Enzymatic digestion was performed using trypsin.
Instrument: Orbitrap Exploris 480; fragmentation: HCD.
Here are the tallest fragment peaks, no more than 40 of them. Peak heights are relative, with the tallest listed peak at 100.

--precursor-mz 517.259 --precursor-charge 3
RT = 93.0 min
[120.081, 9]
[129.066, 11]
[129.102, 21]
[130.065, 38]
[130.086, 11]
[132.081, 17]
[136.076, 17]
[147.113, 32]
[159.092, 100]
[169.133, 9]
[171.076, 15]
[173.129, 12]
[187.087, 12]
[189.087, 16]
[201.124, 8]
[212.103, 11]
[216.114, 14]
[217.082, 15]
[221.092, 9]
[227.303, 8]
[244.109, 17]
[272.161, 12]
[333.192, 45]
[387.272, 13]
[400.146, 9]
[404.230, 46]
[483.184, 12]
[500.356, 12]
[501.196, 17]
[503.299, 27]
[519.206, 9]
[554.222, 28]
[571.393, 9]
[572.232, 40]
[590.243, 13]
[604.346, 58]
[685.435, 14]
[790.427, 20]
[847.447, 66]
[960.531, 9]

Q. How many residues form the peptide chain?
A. The peptide has 15 residues.

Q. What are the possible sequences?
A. TDGSGTALGWTVAWK
Reliability: 0.99

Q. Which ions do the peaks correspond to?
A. {"147.113": "y1", "333.192": "y2", "404.230": "y3", "503.299": "y4", "604.346": "y5", "790.427": "y6", "847.447": "y7", "960.531": "y8", "217.082": "b2", "519.206": "b6", "590.243": "b7", "129.102": "y1-H2O", "130.086": "y1-NH3", "400.146": "b5-H2O", "501.196": "b6-H2O", "572.232": "b7-H2O", "189.087": "a2", "173.129": "int. TV-CO", "201.124": "int. TV", "216.114": "int. GW-CO", "244.109": "int. GW", "272.161": "int. TVA", "159.092": "immonium W"}

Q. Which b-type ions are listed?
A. b2, b6 and b7.